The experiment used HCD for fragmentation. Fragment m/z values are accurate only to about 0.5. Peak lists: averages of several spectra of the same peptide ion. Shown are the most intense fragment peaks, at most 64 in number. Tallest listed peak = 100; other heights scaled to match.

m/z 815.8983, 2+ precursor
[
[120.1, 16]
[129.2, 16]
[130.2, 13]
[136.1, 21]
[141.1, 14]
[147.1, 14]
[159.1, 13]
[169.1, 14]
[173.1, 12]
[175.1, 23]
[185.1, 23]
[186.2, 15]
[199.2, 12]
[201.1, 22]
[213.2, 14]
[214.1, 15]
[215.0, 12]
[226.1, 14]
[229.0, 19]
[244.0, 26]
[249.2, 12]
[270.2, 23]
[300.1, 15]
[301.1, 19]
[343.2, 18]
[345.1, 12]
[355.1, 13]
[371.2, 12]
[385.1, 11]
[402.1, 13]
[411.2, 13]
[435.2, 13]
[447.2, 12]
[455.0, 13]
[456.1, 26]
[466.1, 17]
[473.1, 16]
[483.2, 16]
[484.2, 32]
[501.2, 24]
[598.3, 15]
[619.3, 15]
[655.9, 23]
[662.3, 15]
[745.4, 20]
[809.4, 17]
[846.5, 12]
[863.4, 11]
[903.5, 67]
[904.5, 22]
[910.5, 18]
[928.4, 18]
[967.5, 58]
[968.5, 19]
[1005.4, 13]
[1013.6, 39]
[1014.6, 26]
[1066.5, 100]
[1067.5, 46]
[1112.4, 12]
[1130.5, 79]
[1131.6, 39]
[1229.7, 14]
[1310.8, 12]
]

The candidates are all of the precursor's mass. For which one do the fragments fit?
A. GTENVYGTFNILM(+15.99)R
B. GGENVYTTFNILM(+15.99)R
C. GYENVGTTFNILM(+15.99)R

Chosen: A (GTENVYGTFNILM(+15.99)R).

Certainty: near certain
Marked peaks: 175.1 [y1]; 435.2 [y3]; 662.3 [y5]; 809.4 [y6]; 910.5 [y7]; 967.5 [y8]; 1130.5 [y9]; 1229.7 [y10]; 159.1 [b2]; 402.1 [b4]; 501.2 [b5]; 141.1 [b2-H2O]; 270.2 [b3-H2O]; 385.1 [b4-NH3]; 483.2 [b5-H2O]; 1066.5 [b10-NH3]; 484.2 [b5-NH3 or y8++]; 120.1 [imm(F)]; 136.1 [imm(Y)]; 968.5 [y8 M+1]; 1067.5 [b10-NH3 M+1]; 1131.6 [y9 M+1]